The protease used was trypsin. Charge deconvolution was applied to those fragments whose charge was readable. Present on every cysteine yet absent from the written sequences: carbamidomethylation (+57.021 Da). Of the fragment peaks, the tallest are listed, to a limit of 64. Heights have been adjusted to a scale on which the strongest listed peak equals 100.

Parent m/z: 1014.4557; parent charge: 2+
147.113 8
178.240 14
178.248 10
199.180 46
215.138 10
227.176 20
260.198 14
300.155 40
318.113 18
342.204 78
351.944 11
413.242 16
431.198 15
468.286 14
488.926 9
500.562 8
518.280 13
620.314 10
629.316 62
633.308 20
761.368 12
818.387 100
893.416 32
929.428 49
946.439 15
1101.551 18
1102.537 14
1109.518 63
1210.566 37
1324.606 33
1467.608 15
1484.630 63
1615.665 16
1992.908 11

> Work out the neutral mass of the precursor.
The calculation (m/z − 1.00728) × 2 returns 2026.897 Da.

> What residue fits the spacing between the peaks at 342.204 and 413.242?
Gap: 71.038 | Match: alanine (A) | Residue mass: 71.037

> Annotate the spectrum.
147.113 y1, 199.180 a2, 227.176 b2, 260.198 y2, 300.155 int LDA, 318.113 int DAM, 342.204 b3, 413.242 b4, 431.198 int LDAM, 518.280 y4, 633.308 y5, 761.368 y6, 818.387 y7, 929.428 y8-NH3, 946.439 y8, 1109.518 y9, 1210.566 y10, 1324.606 y11, 1467.608 y12-NH3, 1484.630 y12, 1615.665 y13

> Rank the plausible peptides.
LLDAMCNTYQGQDEEIK [99%]

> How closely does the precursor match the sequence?
Calculation gives m/z 1014.4561, hence an error of -0.4 ppm.